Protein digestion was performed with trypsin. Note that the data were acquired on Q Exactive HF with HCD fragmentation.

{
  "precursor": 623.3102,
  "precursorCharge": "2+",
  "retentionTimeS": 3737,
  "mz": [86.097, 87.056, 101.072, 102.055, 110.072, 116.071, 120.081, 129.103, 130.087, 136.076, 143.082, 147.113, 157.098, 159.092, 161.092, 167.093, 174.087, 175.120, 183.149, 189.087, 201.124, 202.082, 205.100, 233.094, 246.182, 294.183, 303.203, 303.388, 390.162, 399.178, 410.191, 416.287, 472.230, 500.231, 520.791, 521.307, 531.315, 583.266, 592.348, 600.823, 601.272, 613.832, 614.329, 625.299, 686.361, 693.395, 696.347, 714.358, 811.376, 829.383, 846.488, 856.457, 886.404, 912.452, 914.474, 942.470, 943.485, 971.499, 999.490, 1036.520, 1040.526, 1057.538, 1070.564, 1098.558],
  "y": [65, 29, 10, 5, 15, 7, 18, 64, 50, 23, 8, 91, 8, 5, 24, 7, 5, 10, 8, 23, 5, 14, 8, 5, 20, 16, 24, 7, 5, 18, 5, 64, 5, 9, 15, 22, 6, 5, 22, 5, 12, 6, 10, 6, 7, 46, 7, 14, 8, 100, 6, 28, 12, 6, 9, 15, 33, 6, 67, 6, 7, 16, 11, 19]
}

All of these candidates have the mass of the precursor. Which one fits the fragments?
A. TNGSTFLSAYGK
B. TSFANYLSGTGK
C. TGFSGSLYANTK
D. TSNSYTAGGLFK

D, TSNSYTAGGLFK. How many b and y ions does each candidate match? 1 for A, 3 for B, 1 for C and 10 for D.

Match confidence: firm
What each peak is:
147.11  y1
294.18  y2
521.31  y5
592.35  y6
693.40  y7
856.46  y8
943.49  y9
1057.54  y10
189.09  b2
390.16  b4
129.10  y1-H2O
130.09  y1-NH3
161.09  a2
86.10  imm. L/I
87.06  imm. N
120.08  imm. F
136.08  imm. Y